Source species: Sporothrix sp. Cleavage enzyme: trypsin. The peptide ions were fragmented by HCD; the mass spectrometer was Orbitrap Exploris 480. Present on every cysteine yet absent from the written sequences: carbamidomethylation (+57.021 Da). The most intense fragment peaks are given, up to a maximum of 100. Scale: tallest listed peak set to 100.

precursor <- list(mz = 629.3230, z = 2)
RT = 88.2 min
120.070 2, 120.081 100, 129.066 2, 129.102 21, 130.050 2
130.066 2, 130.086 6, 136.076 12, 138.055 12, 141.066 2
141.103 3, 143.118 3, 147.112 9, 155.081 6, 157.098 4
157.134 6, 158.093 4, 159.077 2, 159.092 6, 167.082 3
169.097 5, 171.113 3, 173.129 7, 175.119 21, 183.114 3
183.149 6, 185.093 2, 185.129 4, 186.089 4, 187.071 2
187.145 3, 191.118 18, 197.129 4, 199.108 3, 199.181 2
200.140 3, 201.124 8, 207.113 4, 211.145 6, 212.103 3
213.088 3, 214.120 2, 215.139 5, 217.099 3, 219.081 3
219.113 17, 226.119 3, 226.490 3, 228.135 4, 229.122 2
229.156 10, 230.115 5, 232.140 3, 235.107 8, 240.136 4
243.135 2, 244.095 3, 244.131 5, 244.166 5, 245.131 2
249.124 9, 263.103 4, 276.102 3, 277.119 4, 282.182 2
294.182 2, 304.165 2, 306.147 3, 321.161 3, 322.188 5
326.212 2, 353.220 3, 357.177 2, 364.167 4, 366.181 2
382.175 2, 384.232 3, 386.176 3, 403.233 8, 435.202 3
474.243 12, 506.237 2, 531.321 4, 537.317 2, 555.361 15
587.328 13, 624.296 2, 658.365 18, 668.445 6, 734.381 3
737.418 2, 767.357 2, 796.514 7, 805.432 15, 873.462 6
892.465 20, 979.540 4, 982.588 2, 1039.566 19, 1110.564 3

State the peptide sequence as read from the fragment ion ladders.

Neutral mass 1256.631 Da (precursor m/z 629.3230, 2+).

The y series goes from the C-terminus, and its starting value is water plus a proton (19.018):
y1 175.119: +156.101 = R
y 474.243: +299.124 = a gap (residues unknown)
y 587.328: +113.085 = L/I
y 658.365: +71.037 = A
y 805.432: +147.067 = F
y 892.465: +87.033 = S
y 1110.564: +218.099 = tentatively A + F, order unknown
Between the last y ion and the whole peptide (MH+): 147.07 = F

b ions read from the N-terminal end; the starting point is a proton (1.007):
b2 219.113: +218.106 = tentatively A + F, order unknown
b3 366.181: +147.068 = F

From b 219.113, y 1110.564 and the neutral mass: 71.03 = A

Together the steps give FAFSFAL[gap 299.124]R, with each open stretch written as its mass. Mass does not tell L from I, so L stands for either.

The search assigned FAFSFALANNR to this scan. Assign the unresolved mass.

299.124 Da is ANN, whose residues add up to 299.123.
Peptide mass: 1256.630 Da (calculated).

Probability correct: 0.99
Peak annotations:
- imm F, 120.081
- y1, 175.119
- y8, 892.465
- y6, 658.365
- a2, 191.118
- b2, 219.113
- y7, 805.432
- y5, 587.328
- y4, 474.243
- int(FALA), 403.233
- int(FSF-18), 364.167
- y1-17, 158.093
- b4-18, 435.202
- y10, 1110.564
- int(AFS), 306.147
- y3-17, 386.176
- b3, 366.181
- int(FSF), 382.175
Likely also present: AM(ox)GWQIPLIGR (2+), giving b2 219.081, y2 232.140, b3 276.102, y5 555.361, y6 668.445, y8 982.588